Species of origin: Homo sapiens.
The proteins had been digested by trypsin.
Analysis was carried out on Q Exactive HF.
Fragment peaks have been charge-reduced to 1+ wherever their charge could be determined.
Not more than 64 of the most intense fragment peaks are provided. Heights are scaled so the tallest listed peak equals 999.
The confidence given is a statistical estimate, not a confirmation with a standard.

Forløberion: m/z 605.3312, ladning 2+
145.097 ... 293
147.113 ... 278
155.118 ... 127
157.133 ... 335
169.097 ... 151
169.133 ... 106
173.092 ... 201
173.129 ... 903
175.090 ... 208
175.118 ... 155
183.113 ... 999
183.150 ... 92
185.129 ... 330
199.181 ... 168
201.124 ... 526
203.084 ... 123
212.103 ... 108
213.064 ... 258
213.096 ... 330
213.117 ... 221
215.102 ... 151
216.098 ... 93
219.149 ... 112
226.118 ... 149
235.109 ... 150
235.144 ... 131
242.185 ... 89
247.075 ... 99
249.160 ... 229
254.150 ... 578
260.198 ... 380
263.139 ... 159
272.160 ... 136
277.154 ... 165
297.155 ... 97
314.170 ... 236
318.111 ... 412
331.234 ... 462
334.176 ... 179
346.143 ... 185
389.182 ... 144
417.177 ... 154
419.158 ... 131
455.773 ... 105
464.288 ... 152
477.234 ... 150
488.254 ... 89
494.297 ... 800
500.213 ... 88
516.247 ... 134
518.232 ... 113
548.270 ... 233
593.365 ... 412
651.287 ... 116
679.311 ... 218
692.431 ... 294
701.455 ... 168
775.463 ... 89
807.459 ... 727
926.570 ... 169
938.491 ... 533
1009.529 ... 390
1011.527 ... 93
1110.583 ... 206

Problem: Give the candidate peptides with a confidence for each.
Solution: VTAMDVVYALK (almost certain, 99%)

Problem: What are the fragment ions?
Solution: 183.113 (b(2)-H2O) | 173.129 (a(2)) | 494.297 (y(4)) | 807.459 (y(7)) | 254.150 (b(3)-H2O) | 938.491 (y(8)) | 201.124 (b(2)) | 331.234 (y(3)) | 593.365 (y(5)) | 318.111 (int. AMD) | 1009.529 (y(9)) | 260.198 (y(2)) | 157.133 (int. AL-CO) | 185.129 (int. AL) | 692.431 (y(6)) | 145.097 (int. TA-CO) | 147.113 (y(1)) | 314.170 (int. DVV) | 175.090 (int. AM-CO) | 1110.583 (y(10)) | 173.092 (int. TA) | 346.143 (int. MDV) | 334.176 (int. VYA) | 263.139 (int. VY) | 417.177 (int. AMDV) | 215.102 (int. DV) | 477.234 (int. DVVY) | 235.109 (int. YA) | 272.160 (b(3)) | 419.158 (int. TAMD) | 235.144 (int. VY-CO) | 203.084 (int. AM) | 518.232 (b(5)) | 247.075 (int. MD) | 242.185 (y(2)-H2O) | 500.213 (b(5)-H2O)

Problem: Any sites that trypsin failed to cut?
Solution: Missed cleavages: none.

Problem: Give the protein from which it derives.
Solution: Histone H4 (H4C1, P62805), residues 82 to 92.

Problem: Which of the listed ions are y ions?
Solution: y1, y2, y3, y4, y5, y6, y7, y8, y9 and y10.

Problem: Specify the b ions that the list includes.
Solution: b2, b3 and b5.